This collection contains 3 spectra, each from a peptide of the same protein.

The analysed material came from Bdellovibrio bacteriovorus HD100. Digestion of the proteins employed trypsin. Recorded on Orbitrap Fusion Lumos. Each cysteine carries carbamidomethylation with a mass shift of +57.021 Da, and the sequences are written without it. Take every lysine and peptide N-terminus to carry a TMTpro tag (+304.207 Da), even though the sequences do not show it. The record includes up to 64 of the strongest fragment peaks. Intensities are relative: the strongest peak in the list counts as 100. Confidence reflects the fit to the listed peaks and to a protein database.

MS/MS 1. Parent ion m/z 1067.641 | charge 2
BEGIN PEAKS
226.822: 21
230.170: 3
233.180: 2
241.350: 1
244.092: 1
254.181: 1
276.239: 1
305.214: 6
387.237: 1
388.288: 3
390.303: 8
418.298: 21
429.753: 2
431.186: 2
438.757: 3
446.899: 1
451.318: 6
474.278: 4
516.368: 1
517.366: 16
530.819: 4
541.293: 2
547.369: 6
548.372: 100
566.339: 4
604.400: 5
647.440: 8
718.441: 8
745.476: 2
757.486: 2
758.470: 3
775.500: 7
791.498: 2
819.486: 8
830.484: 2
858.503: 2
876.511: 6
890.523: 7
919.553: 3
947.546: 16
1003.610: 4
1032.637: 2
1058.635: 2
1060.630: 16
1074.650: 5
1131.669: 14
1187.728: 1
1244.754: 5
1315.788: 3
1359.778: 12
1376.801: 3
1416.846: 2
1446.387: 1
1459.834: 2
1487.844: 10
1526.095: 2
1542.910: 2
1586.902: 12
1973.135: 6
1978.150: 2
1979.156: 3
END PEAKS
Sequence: IVSNTGALALDQVPK
Assignment confidence: 0.99
Fragment ions:
  244.09 int. DQ
  305.21 intact tag
  390.30 a_1+
  418.30 b_1+
  451.32 y_1+
  517.37 b_2+
  548.37 y_2+
  604.40 b_3+
  647.44 y_3+
  718.44 b_4+
  757.49 y_4-H2O+
  758.47 y_4-NH3+
  775.50 y_4+
  791.50 a_5+
  819.49 b_5+
  858.50 b_6-H2O+
  876.51 b_6+
  890.52 y_5+
  919.55 a_7+
  947.55 b_7+
  1003.61 y_6+
  1032.64 a_8+
  1058.64 precursor-H2O++
  1060.63 b_8+
  1074.65 y_7+
  1131.67 b_9+
  1187.73 y_8+
  1244.75 b_10+
  1315.79 y_10+
  1359.78 b_11+
  1416.85 y_11+
  1459.83 a_12+
  1487.84 b_12+
  1586.90 b_13+

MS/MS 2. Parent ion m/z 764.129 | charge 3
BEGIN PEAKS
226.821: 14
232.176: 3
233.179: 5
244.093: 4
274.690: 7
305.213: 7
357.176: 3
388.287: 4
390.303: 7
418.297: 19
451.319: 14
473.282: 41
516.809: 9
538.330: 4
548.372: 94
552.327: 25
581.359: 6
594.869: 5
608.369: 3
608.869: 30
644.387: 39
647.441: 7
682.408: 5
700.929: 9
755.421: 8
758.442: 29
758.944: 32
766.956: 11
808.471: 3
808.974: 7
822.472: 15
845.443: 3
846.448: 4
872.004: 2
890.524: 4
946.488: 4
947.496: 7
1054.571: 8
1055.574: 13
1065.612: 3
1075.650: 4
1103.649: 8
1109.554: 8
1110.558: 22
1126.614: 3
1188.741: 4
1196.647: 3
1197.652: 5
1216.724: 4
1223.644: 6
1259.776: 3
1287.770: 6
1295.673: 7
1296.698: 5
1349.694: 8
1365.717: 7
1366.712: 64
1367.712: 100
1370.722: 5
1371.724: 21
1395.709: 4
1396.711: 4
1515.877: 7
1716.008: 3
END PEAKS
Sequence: RIVSNTGALALDQVPK
Assignment confidence: 0.98
Fragment ions:
  274.69 y_2++
  305.21 intact tag
  357.18 int. LDQ
  451.32 y_1+
  516.81 b_7++
  548.37 y_2+
  552.33 b_8++
  608.87 b_9++
  644.39 b_10++
  647.44 y_3+
  700.93 b_11++
  758.44 b_12++
  758.94 b_12++ M+1
  822.47 b_13++
  872.00 b_14++
  890.52 y_5+
  1075.65 a_8+
  1103.65 b_8+
  1188.74 a_9+
  1216.72 b_9+
  1259.78 a_10+
  1287.77 b_10+
  1515.88 b_12+
Probably mixed in: LYTSLGDAAVGR/2 at m/z 763.93, with y_5+ 473.28, b_2+ 581.36, b_3+ 682.41, y_9+ 845.44, y_10+ 946.49, b_7+ 1054.57, y_11+ 1109.55, b_9+ 1196.65

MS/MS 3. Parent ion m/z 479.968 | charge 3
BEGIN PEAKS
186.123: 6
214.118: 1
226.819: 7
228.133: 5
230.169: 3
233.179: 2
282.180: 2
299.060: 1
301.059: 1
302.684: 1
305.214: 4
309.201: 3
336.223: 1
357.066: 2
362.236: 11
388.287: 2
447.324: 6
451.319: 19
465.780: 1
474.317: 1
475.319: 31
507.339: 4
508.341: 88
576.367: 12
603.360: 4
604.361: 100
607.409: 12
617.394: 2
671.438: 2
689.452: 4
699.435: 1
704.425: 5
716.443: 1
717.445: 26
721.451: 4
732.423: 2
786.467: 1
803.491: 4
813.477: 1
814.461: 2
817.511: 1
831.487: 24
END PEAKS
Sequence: GLEINVGK
Assignment confidence: 0.99
Fragment ions:
  186.12 int. NV-CO
  214.12 int. NV
  228.13 int. IN
  305.21 intact tag
  362.24 b_1+
  447.32 a_2+
  451.32 y_1+
  475.32 b_2+
  508.34 y_2+
  576.37 a_3+
  604.36 b_3+
  607.41 y_3+
  689.45 a_4+
  699.44 b_4-H2O+
  704.43 y_4-NH3+
  717.45 b_4+
  721.45 y_4+
  803.49 a_5+
  813.48 b_5-H2O+
  814.46 b_5-NH3+
  817.51 y_5-NH3+
  831.49 b_5+

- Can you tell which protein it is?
  Dihydrolipoyl dehydrogenase (lpdA, Q6MJP0).

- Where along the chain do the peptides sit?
  RIVSNTGALALDQVPK (162-177), IVSNTGALALDQVPK (163-177), GLEINVGK (374-381).

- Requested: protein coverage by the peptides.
  The sequence coverage is 24 of 469 residues, equal to 5%.